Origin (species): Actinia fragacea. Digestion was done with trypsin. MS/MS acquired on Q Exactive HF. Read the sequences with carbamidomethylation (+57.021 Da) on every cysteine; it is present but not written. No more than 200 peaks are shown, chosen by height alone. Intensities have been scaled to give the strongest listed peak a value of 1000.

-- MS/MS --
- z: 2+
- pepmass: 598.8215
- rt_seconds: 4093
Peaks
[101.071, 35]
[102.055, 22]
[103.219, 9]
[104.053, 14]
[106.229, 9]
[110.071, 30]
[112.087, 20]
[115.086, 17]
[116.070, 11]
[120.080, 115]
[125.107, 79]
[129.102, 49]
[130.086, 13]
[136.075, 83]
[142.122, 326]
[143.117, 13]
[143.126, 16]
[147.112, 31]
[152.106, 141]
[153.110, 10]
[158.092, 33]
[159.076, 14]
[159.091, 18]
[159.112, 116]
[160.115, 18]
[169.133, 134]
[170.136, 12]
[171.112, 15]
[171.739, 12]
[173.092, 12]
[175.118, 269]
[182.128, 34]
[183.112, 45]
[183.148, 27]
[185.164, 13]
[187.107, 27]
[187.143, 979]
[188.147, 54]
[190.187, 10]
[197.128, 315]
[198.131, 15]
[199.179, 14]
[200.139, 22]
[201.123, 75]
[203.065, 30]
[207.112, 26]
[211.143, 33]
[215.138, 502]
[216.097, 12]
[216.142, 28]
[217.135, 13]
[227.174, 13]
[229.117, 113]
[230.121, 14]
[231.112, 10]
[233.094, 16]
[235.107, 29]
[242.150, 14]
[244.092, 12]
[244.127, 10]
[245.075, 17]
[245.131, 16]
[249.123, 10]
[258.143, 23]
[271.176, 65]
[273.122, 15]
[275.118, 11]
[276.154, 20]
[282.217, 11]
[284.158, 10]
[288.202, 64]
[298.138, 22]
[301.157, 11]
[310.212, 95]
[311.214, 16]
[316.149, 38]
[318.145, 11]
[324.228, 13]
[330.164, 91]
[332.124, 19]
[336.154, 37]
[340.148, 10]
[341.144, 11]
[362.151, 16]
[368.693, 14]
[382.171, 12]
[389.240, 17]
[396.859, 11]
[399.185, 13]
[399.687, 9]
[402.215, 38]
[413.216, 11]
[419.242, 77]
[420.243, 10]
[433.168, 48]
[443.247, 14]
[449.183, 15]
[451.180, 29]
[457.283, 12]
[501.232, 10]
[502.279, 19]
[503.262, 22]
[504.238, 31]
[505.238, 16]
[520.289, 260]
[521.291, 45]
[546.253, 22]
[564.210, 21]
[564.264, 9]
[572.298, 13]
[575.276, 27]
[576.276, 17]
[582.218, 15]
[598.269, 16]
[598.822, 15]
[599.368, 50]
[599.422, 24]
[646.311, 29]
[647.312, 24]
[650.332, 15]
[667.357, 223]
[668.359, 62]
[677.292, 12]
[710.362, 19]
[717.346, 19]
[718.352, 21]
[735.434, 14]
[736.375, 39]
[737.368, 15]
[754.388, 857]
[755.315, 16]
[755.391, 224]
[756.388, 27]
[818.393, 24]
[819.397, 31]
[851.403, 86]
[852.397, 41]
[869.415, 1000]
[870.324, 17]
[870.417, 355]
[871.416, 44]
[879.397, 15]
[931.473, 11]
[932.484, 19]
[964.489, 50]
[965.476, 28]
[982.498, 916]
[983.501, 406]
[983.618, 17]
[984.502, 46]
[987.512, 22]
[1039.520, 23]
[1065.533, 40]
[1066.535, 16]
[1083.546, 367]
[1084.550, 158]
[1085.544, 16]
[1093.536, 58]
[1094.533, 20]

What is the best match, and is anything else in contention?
{"LTLDSFTMLR": 0.99}

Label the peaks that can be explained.
869.415: y7; 187.143: a2; 982.498: y8; 754.388: y6; 215.138: b2; 983.501: y8 13C; 1083.546: y9; 870.417: y7 13C; 197.128: b2-H2O; 175.118: y1; 520.289: y4; 755.391: y6 13C; 667.357: y5; 1084.550: y9 13C; 120.080: imm F; 229.117: internal-LD; 310.212: b3-H2O; 330.164: internal-TLD; 851.403: y7-H2O; 419.242: y3; 201.123: internal-LD-CO; 271.176: y2-NH3; 288.202: y2; 668.359: y5 13C; 188.147: a2 13C; 964.489: y8-H2O; 984.502: y8 13C2; 521.291: y4 13C; 871.416: y7 13C2; 1065.533: y9-H2O; 736.375: y6-H2O; 316.149: internal-LDS; 402.215: y3-NH3; 336.154: internal-SFT; 158.092: y1-NH3; 203.065: internal-DS; 451.180: internal-DSFT; 235.107: internal-SF; 965.476: y8-NH3; 216.142: b2 13C; 756.388: y6 13C2; 207.112: internal-SF-CO; 503.262: y4-NH3; 298.138: internal-LDS-H2O; 112.087: imm R-NH3; 502.279: y4-H2O; 233.094: internal-TM; 311.214: b3-H2O 13C; 1085.544: y9 13C2; 1066.535: y9-H2O 13C; 245.131: internal-ML; 198.131: b2-H2O 13C; 598.822: prec^2; 737.368: y6-NH3; 650.332: y5-NH3; 443.247: b4; 368.693: y6-H2O^2; 104.053: imm M; 230.121: internal-LD 13C; 217.135: internal-ML-CO; 318.145: internal-SFT-H2O; 231.112: internal-FT-H2O; 420.243: y3 13C; 249.123: internal-FT